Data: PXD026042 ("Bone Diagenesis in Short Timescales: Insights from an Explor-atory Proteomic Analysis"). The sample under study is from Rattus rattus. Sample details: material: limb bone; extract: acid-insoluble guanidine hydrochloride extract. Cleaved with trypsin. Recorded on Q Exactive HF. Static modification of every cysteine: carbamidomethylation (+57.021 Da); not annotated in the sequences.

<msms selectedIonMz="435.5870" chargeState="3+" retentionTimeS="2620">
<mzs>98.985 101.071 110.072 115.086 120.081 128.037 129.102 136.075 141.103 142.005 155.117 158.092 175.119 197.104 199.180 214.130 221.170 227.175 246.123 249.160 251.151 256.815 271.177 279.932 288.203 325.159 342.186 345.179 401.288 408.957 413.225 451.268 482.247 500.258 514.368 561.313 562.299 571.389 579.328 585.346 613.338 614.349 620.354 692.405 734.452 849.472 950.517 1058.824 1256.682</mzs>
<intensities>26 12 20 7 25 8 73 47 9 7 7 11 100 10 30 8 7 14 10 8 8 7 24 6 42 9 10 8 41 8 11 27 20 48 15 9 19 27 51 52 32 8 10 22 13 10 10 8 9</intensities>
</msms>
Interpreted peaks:
175.12,y1 +R
288.20,y2 +L
451.27,y3 +Y
579.33,y4 +Q
692.41,y5 +L
214.13,b2 +GR
342.19,b3 +Q
413.23,b4 +A
500.26,b5 +S
613.34,b6 +I
158.09,y1-NH3
271.18,y2-NH3
561.31,y4-H2O
562.30,y4-NH3
197.10,b2-NH3
325.16,b3-NH3
482.25,b5-H2O
585.35,a6
101.07,imm. Q
136.08,imm. Y
Match: GRQASILQYLR, probability 99%
Molecular formula: C57H97N19O16 | Monoisotopic mass: 1303.7361 Da | Bond coverage: 9 of 10 | Source protein: Coagulation factor IX (F9, P16296) | Protein positions: 364-374 | Neutral mass: 1303.739 Da | Stretches of unproven order: G1-R2
Apparently also in the isolation window: IIKTDYGLLIR, 3+, precursor 435.60. Ions: b2 227.18, y3 401.29, y4 514.37, y5 571.39, y6 734.45